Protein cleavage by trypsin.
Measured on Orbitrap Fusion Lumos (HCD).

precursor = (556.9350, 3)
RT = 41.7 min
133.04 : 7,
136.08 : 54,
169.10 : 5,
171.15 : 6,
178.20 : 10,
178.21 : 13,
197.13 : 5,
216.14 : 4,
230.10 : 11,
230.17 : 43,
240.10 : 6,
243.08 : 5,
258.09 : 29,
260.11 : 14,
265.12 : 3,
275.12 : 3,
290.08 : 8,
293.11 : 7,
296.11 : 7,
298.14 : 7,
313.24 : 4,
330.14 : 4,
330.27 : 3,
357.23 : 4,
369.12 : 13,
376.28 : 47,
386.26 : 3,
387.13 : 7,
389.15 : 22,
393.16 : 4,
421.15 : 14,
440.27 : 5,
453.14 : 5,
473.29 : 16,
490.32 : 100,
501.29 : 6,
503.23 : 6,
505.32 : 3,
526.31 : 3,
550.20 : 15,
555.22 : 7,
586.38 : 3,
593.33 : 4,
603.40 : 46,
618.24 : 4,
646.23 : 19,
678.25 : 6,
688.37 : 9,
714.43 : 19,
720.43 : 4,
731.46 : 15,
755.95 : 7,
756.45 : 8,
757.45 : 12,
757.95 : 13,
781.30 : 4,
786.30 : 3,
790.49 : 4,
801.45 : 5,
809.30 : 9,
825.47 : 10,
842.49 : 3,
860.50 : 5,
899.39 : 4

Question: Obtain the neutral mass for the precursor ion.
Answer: 1667.783 Da, from (m/z − 1.00728) × 3.

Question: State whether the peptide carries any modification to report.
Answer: Yes, this peptide carries carbamidomethylation on C2, carbamidomethylation on C5 and a TMT 6/10/11-plex tag on K11.

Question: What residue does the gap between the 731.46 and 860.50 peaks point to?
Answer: The two peaks differ by 129.04; this matches glutamate (E), residue mass 129.04.

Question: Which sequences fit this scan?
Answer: VC(cam)EPC(cam)YEQLNK(tmt) (very strong, 99%)

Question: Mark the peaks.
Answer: 133.04 is C(cam) immonium, 136.08 is Y immonium, 230.10 is int(PC(cam)-CO), 230.17 is cleaved tag, 258.09 is int(PC(cam)), 260.11 is b2, 265.12 is int(YE-CO), 290.08 is int(C(cam)E), 293.11 is int(YE), 369.12 is int(C(cam)EP-H2O), 376.28 is y1, 387.13 is int(C(cam)EP), 389.15 is b3, 421.15 is int(PC(cam)Y), 453.14 is int(C(cam)YE), 473.29 is y2-NH3, 490.32 is y2, 550.20 is int(EPC(cam)Y), 586.38 is y3-NH3, 603.40 is y3, 618.24 is a5, 646.23 is b5, 678.25 is int(PC(cam)YEQ), 714.43 is y4-NH3, 731.46 is y4, 781.30 is a6, 809.30 is b6, 842.49 is y5-H2O, 860.50 is y5

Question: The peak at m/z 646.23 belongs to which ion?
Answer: The peak at m/z 646.23 is the ion b5, which here means the first 5 residues (VCEPC), charge 1+.

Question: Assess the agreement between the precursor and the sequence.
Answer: Theoretical m/z 556.9356; mass error -1.1 ppm.

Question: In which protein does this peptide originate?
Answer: Hepatocyte growth factor-regulated tyrosine kinase substrate (Hgs, Q99LI8), residues 211 to 221.

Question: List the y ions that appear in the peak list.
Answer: y1, y2, y3, y4 and y5.